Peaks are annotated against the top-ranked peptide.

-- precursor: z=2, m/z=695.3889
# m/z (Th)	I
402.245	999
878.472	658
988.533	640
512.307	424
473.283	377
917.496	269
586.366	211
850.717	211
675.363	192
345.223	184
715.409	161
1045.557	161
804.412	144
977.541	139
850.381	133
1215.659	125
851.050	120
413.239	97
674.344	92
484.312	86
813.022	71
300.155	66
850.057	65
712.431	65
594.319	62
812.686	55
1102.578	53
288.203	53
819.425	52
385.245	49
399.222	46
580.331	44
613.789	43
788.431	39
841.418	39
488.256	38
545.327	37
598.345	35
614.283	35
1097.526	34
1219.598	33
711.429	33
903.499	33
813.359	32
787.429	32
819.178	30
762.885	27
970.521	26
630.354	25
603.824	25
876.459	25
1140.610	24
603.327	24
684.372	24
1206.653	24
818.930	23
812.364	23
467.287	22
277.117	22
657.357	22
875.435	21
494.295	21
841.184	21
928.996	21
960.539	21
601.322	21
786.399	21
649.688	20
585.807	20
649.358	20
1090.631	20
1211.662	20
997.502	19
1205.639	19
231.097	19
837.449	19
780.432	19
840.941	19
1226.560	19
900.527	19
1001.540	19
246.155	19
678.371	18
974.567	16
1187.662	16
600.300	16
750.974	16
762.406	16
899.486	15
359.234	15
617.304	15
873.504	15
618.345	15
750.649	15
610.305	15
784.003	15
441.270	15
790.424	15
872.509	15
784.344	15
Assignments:
y2 288.203
y3 345.223
y4 402.245
y5 473.283
y6 586.366
y7 715.409
y8 878.472
y9 977.541
y10 1090.631
y11^2 603.327
b3 300.155
b4 413.239
b5 512.307
b7 804.412
b8 917.496
b9 988.533
b10 1045.557
b11 1102.578
b12 1215.659
y11-H2O^2 594.319
b5-H2O 494.295
b6-H2O 657.357
b7-H2O 786.399
b8-H2O 899.486
b9-H2O 970.521
a4 385.245
a5 484.312
a9 960.539
a12 1187.662
int ADLV 399.222
y11^2 isotope 603.824
Putative peptide: LADLVYQ[Deamidated]LAGGLR
Match confidence: 0.99
PTMs: deamidation on Q7; Molecular formula: C63H104N16O19; Calculated monoisotopic mass: 1388.7664 Da; Precursor error: -2.2 ppm; Matched intensity: 68%; Cleavages seen: 11 of 12; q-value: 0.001; Precursor neutral mass: 1388.763 Da; Stretches of unproven order: L1-A2

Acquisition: The protease here was trypsin. For these measurements the instrument was LTQ Orbitrap Velos and fragmentation was done by CID.